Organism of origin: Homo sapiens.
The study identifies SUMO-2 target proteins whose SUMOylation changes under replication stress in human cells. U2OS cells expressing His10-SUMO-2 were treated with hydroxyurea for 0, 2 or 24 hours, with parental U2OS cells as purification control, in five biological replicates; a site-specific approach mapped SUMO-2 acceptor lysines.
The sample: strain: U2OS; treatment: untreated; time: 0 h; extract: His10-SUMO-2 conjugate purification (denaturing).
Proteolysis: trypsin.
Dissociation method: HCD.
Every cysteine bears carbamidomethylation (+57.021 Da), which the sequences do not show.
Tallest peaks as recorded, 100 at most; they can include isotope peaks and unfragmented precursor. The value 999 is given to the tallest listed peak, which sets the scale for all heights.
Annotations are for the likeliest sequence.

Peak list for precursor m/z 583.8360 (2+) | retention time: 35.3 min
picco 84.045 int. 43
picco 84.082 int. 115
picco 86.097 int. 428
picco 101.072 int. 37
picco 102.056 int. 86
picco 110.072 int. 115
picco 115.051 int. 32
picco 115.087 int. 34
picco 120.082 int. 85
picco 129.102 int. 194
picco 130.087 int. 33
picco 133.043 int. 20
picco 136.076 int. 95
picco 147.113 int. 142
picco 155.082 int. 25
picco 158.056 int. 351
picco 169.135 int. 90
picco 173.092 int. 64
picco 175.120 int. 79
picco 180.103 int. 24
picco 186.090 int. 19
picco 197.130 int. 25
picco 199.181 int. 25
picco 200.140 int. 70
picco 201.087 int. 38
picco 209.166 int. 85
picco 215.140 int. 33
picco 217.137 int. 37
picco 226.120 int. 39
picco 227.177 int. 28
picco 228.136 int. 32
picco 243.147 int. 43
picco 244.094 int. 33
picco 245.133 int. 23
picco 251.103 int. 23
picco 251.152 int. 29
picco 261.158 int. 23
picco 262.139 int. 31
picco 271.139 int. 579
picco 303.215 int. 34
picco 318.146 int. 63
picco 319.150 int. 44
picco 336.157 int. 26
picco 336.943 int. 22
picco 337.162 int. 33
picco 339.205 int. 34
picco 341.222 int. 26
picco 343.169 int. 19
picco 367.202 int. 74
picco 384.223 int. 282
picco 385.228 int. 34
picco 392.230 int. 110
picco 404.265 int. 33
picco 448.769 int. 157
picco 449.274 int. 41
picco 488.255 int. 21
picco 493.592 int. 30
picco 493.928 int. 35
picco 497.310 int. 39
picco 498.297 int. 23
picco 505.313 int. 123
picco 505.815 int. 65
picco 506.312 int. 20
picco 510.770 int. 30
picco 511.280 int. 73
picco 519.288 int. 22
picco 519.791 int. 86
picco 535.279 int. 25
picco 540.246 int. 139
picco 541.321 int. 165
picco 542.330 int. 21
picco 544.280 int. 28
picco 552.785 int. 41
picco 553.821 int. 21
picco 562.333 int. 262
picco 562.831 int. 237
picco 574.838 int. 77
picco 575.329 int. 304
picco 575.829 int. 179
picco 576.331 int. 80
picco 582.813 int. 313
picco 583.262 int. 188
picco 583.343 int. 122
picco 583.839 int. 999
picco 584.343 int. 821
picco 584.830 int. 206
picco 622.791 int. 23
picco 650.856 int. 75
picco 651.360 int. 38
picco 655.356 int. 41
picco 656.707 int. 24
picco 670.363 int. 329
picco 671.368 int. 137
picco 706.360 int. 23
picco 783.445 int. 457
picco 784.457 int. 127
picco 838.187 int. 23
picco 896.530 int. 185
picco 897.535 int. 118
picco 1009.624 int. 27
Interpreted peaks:
84.045 imm(E-H2O)
84.082 imm(K-NH3)
86.097 imm(L/I)
102.056 imm(E)
110.072 imm(H)
129.102 y1-H2O
130.087 y1-NH3
147.113 y1
158.056 b1
199.181 int(LL-CO)
227.177 int(LL)
243.147 a2
271.139 b2
303.215 y2
367.202 b3-NH3
384.223 b3
385.228 b3 iso1
392.230 y6(2+)
404.265 y3
448.769 y7(2+)
449.274 y7(2+) iso1
497.310 b4
505.313 y8(2+)
505.815 y8(2+) iso1
506.312 y8(2+) iso2
541.321 y4
574.838 precursor-H2O(2+)
575.329 precursor-NH3(2+)
575.829 precursor-NH3(2+) iso1
576.331 precursor-NH3(2+) iso2
583.839 precursor(2+)
584.343 precursor(2+) iso1
670.363 y5
671.368 y5 iso1
783.445 y6
896.530 y7
897.535 y7 iso1
1009.624 y8
Proposed peptides:
#1 [+43.0058]-NLLIEHTRK, probability 0.99
Formula: C50H87N17O15
Monoisotopic mass: 1165.6568 Da
Precursor error: +0.6 ppm
Explained intensity: 66%
Protein match: Zinc finger protein 462 (ZNF462, Q96JM2)
Location: 121-129
Species: Homo sapiens
Measured neutral mass: 1165.657 Da
Order not fixed by the main ion series: none